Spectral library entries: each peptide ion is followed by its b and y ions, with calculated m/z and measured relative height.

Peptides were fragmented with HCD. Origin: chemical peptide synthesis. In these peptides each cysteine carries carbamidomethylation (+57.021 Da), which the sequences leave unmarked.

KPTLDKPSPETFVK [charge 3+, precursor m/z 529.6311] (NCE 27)
1) m/z 147.113: 15 = y1
2) m/z 226.155: 10 = b2
3) m/z 246.181: 4 = y2
4) m/z 327.203: 1 = b3
5) m/z 360.700: 10 = y6²⁺
6) m/z 390.734: 4 = b7²⁺
7) m/z 434.250: 8 = b8²⁺
8) m/z 440.287: 3 = b4
9) m/z 452.742: 22 = y8²⁺
10) m/z 494.297: 4 = y4
11) m/z 516.790: 6 = y9²⁺
12) m/z 547.298: 2 = b10²⁺
13) m/z 555.314: 16 = b5
14) m/z 574.303: 4 = y10²⁺
15) m/z 597.822: 4 = b11²⁺
16) m/z 623.340: 1 = y5
17) m/z 630.845: 6 = y11²⁺
18) m/z 671.356: 13 = b12²⁺
19) m/z 681.369: 24 = y12²⁺
20) m/z 683.409: 12 = b6
21) m/z 720.393: 23 = y6
22) m/z 720.890: 21 = b13²⁺
23) m/z 729.896: 100 = y13²⁺
24) m/z 807.425: 6 = y7
25) m/z 867.493: 2 = b8
26) m/z 904.477: 18 = y8
27) m/z 1032.572: 1 = y9
28) m/z 1147.599: 1 = y10

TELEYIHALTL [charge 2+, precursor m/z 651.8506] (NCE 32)
1) m/z 132.102: 10 = y1
2) m/z 231.098: 100 = b2
3) m/z 233.150: 27 = y2
4) m/z 344.182: 12 = b3
5) m/z 473.224: 8 = b4
6) m/z 554.330: 26 = y5
7) m/z 667.414: 8 = y6
8) m/z 830.477: 13 = y7
9) m/z 886.430: 6 = b7
10) m/z 957.468: 16 = b8
11) m/z 959.520: 16 = y8
12) m/z 1070.552: 8 = b9
13) m/z 1072.604: 25 = y9

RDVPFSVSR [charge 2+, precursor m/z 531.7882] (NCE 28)
1) m/z 175.119: 100 = y1
2) m/z 262.151: 14 = y2
3) m/z 272.135: 56 = b2
4) m/z 371.204: 30 = b3
5) m/z 615.325: 19 = b5
6) m/z 692.373: 61 = y6
7) m/z 702.357: 29 = b6
8) m/z 791.441: 70 = y7
9) m/z 801.425: 50 = b7
10) m/z 888.457: 56 = b8
11) m/z 906.468: 54 = y8

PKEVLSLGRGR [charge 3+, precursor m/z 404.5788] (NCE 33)
1) m/z 175.119: 9 = y1
2) m/z 226.155: 8 = b2
3) m/z 232.140: 3 = y2
4) m/z 279.677: 2 = y5²⁺
5) m/z 323.193: 5 = y6²⁺
6) m/z 355.198: 4 = b3
7) m/z 379.735: 15 = y7²⁺
8) m/z 429.269: 36 = y8²⁺
9) m/z 445.263: 4 = y4
10) m/z 493.791: 100 = y9²⁺
11) m/z 557.838: 83 = y10²⁺
12) m/z 558.347: 51 = y5
13) m/z 645.379: 11 = y6
14) m/z 758.463: 8 = y7
15) m/z 857.532: 3 = y8
16) m/z 986.574: 1 = y9

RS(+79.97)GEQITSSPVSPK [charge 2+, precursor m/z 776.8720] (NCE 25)
1) m/z 147.113: 5 = y1
2) m/z 244.166: 100 = y2
3) m/z 324.107: 40 = b2
4) m/z 331.198: 68 = y3
5) m/z 510.171: 16 = b4
6) m/z 527.319: 49 = y5
7) m/z 611.777: 4 = b11²⁺
8) m/z 614.351: 16 = y6
9) m/z 638.229: 15 = b5
10) m/z 655.293: 4 = b12²⁺
11) m/z 701.383: 18 = y7
12) m/z 751.313: 32 = b6
13) m/z 802.430: 32 = y8
14) m/z 852.361: 9 = b7
15) m/z 915.515: 16 = y9
16) m/z 939.393: 4 = b8
17) m/z 1026.425: 14 = b9
18) m/z 1043.573: 17 = y10
19) m/z 1222.546: 39 = b11
20) m/z 1229.637: 40 = y12
21) m/z 1309.578: 22 = b12
22) m/z 1406.631: 6 = b13

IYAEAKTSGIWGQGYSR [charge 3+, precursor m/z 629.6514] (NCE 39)
1) m/z 175.119: 38 = y1
2) m/z 262.151: 11 = y2
3) m/z 277.155: 27 = b2
4) m/z 348.192: 6 = b3
5) m/z 425.214: 7 = y3
6) m/z 477.234: 3 = b4
7) m/z 482.236: 43 = y4
8) m/z 548.271: 3 = b5
9) m/z 610.294: 18 = y5
10) m/z 667.316: 100 = y6
11) m/z 670.341: 6 = y12²⁺
12) m/z 676.366: 3 = b6
13) m/z 777.414: 3 = b7
14) m/z 853.395: 63 = y7
15) m/z 921.468: 5 = b9
16) m/z 966.479: 8 = y8
17) m/z 1023.501: 22 = y9
18) m/z 1110.533: 37 = y10
19) m/z 1211.580: 52 = y11
20) m/z 1339.675: 6 = y12
21) m/z 1410.712: 3 = y13

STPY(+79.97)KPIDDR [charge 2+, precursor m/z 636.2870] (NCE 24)
1) m/z 175.119: 3 = y1
2) m/z 189.087: 5 = b2
3) m/z 290.146: 12 = y2
4) m/z 405.173: 2 = y3
5) m/z 542.247: 100 = y8²⁺
6) m/z 592.771: 2 = y9²⁺
7) m/z 615.310: 6 = y5
8) m/z 743.405: 1 = y6
9) m/z 867.401: 1 = b7
10) m/z 982.428: 7 = b8
11) m/z 986.434: 1 = y7
12) m/z 1083.487: 9 = y8
13) m/z 1097.455: 1 = b9

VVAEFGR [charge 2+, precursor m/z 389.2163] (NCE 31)
1) m/z 175.119: 8 = y1
2) m/z 199.144: 14 = b2
3) m/z 232.140: 3 = y2
4) m/z 270.181: 2 = b3
5) m/z 379.209: 23 = y3
6) m/z 508.251: 11 = y4
7) m/z 579.289: 100 = y5
8) m/z 678.357: 21 = y6

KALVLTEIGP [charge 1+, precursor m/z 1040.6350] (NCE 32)
1) m/z 116.071: 6 = y1
2) m/z 313.223: 21 = b3
3) m/z 412.292: 48 = b4
4) m/z 525.376: 49 = b5
5) m/z 626.424: 25 = b6
6) m/z 755.466: 100 = b7
7) m/z 868.550: 76 = b8
8) m/z 925.572: 38 = b9

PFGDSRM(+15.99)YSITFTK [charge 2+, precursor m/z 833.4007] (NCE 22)
1) m/z 147.113: 13 = y1
2) m/z 248.160: 45 = y2
3) m/z 395.229: 34 = y3
4) m/z 417.177: 42 = b4
5) m/z 496.277: 35 = y4
6) m/z 625.316: 100 = y10²⁺
7) m/z 636.290: 22 = b11²⁺
8) m/z 709.824: 24 = b12²⁺
9) m/z 711.340: 18 = y12²⁺
10) m/z 760.348: 68 = b13²⁺
11) m/z 784.874: 20 = y13²⁺
12) m/z 1170.525: 30 = b10
13) m/z 1249.625: 22 = y10
14) m/z 1271.573: 29 = b11
15) m/z 1519.689: 8 = b13